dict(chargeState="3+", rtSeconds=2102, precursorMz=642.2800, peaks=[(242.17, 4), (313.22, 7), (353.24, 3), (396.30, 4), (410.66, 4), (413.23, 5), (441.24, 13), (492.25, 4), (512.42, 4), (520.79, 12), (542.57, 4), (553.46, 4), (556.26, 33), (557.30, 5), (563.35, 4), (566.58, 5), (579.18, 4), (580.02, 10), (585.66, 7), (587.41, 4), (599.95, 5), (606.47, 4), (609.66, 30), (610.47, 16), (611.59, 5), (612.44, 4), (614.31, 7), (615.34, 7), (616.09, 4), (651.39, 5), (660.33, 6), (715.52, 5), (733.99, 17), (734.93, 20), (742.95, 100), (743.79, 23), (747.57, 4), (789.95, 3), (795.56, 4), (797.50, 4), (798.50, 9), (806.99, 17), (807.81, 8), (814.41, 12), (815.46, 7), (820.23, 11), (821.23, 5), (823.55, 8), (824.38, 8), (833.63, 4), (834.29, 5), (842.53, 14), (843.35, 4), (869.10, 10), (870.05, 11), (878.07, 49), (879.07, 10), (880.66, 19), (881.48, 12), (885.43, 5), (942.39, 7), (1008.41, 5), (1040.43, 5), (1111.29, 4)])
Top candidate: GIAAQPLYAGYC[Carbamidomethyl]NHENM[Oxidation]
Confidence: firm, 99%
Competing matches: n/a
Modifications: carbamidomethylation on C12 and oxidation on M17; Precursor error: -3.2 ppm; Intensity explained: 57%; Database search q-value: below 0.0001; Protein: Beta-hexosaminidase subunit beta (HEXB, P07686); Species: Homo sapiens; Measured neutral mass: 1923.818 Da
Ions assigned:
660.33  y5
820.23  y6 +C[Carbamidomethyl]
1040.43  y8 +GY
520.79  y8++
1111.29  y9 +A
556.26  y9++
742.95  y12++ +PLY
806.99  y13++ +Q
842.53  y14++ +A
878.07  y15++ +A
242.17  b3 +GIA
313.22  b4 +A
441.24  b5 +Q
651.39  b7 +PL
814.41  b8 +Y
885.43  b9 +A
942.39  b10 +G
553.46  b11++ +Y
823.55  b15++
880.66  b16++ +N
733.99  y12-H2O++
869.10  y15-H2O++
815.46  b8 iso1
821.23  y6 iso1

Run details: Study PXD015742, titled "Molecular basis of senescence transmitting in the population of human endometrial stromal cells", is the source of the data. Organism of origin: Homo sapiens. Conditions of this sample: strain: endometrial stromal cells from menstrual blood; material: conditioned medium (secretome); treatment: sublethal H2O2 oxidative stress (senescent); time: 7 days after oxidative stress; medium: serum-free DMEM/F12, 16 h conditioning. Digestion protease: trypsin. Instrument used: LTQ Orbitrap Velos. Fragment masses are of low resolution, good to about 0.5 m/z.